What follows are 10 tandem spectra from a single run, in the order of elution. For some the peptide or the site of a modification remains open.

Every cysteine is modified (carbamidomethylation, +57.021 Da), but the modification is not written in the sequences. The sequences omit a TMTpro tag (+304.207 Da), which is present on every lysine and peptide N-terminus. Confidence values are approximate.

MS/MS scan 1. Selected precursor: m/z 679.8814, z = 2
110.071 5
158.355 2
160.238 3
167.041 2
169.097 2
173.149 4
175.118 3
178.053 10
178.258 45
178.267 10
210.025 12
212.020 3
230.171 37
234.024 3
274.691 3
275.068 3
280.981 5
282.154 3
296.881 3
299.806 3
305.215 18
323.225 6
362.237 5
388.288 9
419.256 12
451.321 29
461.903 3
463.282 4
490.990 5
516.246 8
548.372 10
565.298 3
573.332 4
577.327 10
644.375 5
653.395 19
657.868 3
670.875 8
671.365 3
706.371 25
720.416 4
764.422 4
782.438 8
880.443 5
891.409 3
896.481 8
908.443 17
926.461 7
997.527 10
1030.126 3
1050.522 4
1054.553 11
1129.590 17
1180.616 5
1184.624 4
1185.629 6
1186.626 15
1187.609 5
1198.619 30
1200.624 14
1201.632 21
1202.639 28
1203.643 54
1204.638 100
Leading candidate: none found

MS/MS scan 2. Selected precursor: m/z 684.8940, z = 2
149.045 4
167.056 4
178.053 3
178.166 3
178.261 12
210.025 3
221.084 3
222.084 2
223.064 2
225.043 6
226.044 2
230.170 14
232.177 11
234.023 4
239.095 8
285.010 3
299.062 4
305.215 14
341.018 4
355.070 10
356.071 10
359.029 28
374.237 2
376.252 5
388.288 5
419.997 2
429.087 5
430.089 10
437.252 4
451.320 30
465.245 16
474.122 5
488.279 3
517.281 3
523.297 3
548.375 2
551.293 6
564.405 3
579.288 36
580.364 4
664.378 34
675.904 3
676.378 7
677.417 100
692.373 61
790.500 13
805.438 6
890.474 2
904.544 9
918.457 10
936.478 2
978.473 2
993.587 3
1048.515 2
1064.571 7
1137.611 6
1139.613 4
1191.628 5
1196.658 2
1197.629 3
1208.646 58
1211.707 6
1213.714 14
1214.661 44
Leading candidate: unassigned

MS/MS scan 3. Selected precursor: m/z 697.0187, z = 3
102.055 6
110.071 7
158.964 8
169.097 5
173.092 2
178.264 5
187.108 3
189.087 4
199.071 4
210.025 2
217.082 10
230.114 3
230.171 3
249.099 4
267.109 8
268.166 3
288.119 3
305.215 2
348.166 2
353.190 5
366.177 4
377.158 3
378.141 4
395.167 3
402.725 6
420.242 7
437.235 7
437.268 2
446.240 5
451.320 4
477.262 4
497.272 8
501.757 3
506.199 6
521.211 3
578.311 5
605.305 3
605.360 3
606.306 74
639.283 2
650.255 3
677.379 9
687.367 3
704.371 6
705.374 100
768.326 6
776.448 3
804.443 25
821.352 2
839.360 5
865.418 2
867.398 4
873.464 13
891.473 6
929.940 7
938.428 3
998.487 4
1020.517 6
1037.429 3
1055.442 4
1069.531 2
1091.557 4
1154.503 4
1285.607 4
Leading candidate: TVCPEISTNSTICFR (0.20) / QSSM(+15.99)EANQQGTYRLR (0.10)
Assigned peaks, taking the likeliest candidate:
imm(E)	102.055
intact tag	305.215
b(5)	891.473
y(8)	998.487
b(7)	1091.557

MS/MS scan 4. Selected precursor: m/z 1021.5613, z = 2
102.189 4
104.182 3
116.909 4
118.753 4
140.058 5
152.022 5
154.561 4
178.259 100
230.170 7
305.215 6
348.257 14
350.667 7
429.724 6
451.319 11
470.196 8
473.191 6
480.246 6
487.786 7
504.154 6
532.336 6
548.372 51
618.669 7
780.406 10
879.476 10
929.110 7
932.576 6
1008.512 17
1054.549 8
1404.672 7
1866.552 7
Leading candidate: DSSSVVEWTQAPK (0.85)
PTMs: only the fixed ones
Elemental formula: C78[13C]14H146N18[15N]4O29
Intensity explained: 30%
Backbone bonds with an ion: 5 of 12
Assigned peaks:
intact tag	305.215
y(1)	451.319
y(2)	548.372
b(5)	780.406
b(6)	879.476
b(7)	1008.512

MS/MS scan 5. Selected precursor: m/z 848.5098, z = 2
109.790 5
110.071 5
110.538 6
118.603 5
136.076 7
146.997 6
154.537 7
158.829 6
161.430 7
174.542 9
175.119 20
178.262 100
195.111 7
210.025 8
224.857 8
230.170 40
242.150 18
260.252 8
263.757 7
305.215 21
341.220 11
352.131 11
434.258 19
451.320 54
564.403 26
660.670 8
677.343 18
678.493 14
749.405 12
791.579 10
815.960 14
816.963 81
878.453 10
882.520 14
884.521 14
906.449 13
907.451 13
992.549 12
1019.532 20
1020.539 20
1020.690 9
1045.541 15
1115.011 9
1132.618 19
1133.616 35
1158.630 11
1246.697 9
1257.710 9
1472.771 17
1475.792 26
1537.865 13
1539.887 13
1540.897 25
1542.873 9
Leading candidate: EQDQTLLLK (0.85)
PTMs: only the fixed ones
Elemental formula: C63[13C]14H132N14[15N]4O23
Intensity explained: 26%
Backbone bonds with an ion: 6 of 8
Assigned peaks:
intact tag	305.215
b(1)	434.258
y(1)	451.320
y(2)	564.403
b(3)	677.343
a(5)	878.453
b(5)	906.449
b(5)+i	907.451
b(6)	1019.532
b(6)+i	1020.539
b(7)	1132.618

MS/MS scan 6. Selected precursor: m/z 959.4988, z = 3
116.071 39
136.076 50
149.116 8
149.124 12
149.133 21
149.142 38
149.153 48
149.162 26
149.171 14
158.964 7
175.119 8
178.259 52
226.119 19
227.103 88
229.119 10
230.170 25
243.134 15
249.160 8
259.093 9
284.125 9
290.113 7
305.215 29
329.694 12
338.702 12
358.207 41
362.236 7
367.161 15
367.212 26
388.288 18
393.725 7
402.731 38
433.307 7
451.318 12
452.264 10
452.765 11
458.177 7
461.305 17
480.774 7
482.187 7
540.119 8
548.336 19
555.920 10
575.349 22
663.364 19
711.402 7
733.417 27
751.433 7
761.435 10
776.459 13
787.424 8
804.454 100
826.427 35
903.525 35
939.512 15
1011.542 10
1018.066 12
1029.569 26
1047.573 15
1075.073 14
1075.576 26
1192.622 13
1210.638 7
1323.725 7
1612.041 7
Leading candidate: no confident match

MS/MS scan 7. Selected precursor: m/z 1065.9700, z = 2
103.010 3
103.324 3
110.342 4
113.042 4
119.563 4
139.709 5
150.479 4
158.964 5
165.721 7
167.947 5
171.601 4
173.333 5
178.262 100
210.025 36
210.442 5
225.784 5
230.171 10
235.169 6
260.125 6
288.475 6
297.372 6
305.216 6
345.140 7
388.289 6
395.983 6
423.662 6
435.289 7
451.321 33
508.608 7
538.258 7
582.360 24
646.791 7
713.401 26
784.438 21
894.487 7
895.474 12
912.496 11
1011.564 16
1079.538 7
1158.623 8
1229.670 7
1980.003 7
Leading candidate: none found

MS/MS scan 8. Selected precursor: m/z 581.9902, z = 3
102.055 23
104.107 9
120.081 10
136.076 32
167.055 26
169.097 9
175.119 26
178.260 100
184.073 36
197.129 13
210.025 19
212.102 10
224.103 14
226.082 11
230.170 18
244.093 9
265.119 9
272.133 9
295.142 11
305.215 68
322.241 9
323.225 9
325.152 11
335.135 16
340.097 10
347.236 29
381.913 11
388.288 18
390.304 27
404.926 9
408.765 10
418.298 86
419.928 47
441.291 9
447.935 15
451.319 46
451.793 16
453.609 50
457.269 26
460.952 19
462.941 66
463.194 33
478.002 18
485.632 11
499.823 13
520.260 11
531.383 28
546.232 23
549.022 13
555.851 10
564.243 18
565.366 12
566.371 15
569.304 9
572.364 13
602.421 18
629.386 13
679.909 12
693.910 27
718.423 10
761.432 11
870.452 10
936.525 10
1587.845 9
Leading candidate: unknown

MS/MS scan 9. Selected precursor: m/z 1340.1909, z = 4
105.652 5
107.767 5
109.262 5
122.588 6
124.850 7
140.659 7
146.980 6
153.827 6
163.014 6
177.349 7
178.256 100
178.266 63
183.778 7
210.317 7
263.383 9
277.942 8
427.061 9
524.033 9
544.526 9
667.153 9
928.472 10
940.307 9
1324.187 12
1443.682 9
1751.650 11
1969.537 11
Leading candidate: none found

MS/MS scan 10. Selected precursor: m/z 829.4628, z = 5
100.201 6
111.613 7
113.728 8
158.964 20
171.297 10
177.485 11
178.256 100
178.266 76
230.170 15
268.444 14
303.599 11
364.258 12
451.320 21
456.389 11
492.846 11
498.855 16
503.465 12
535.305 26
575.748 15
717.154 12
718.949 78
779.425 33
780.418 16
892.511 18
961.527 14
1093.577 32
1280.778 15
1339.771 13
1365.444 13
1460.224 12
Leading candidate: ETPFLSNPGTNLVFEDEISALQPEVDKLK (0.90)
PTMs: only the fixed ones
Elemental formula: C169[13C]21H303N37[15N]6O58
Intensity explained: 36%
Backbone bonds with an ion: 7 of 28
Assigned peaks:
y(1)	451.320
y(3)^2	498.855
b(2)	535.305
y(7)^2	718.949
b(4)	779.425
b(5)	892.511
b(6)-H2O	961.527
b(7)	1093.577

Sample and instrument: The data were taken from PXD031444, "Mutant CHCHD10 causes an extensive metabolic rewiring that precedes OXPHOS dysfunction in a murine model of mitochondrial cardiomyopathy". Taxon: Mus musculus. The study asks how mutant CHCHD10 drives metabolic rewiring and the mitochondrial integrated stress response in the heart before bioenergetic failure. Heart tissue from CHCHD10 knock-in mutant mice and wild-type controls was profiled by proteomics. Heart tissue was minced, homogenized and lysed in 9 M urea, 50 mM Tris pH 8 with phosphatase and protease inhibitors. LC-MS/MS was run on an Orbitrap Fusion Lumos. Sample conditions: material: heart. The enzyme used for digestion was trypsin. Mass spectrometer: Orbitrap Fusion Lumos. Fragmentation method: HCD.